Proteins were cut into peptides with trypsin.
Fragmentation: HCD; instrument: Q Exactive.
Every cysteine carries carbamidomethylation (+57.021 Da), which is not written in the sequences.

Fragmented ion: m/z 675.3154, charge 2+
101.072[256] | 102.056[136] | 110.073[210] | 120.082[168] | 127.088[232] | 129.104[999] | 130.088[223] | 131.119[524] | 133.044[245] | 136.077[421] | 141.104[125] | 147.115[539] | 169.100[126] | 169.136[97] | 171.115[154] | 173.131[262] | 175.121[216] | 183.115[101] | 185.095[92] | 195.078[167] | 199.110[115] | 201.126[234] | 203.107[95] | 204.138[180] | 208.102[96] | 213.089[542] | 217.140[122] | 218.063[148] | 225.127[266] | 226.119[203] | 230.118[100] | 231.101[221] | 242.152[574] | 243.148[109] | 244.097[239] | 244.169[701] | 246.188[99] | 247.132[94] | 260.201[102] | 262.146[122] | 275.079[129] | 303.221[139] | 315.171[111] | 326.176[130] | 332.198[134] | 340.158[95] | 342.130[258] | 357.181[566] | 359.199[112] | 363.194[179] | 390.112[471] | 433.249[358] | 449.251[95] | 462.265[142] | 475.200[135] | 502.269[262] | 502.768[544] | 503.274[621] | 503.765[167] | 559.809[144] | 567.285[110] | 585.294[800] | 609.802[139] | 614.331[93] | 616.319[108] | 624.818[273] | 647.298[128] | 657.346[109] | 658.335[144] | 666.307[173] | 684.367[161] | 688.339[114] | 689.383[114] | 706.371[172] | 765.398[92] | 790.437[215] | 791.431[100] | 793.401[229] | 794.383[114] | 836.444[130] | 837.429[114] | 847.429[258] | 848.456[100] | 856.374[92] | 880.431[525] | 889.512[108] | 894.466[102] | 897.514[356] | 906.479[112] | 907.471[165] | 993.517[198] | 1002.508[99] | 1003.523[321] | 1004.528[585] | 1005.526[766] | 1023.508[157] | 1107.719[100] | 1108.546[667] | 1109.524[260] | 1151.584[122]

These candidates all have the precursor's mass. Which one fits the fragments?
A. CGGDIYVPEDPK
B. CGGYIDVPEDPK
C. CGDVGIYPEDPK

A fits best. b and y ion matches: 9 for A, 7 for B and 5 for C.

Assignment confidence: 99%
Assigned peaks: 129.104 (y(1)-H2O), 585.294 (y(5)), 244.169 (y(2)), 147.115 (y(1)), 390.112 (b(4)), 136.077 (immonium Y), 847.429 (y(7)), 133.044 (a(1)), 130.088 (y(1)-NH3), 666.307 (parent-H2O++), 684.367 (y(6)), 218.063 (b(2)), 102.056 (immonium E), 275.079 (b(3)), 359.199 (y(3)), 567.285 (y(5)-H2O)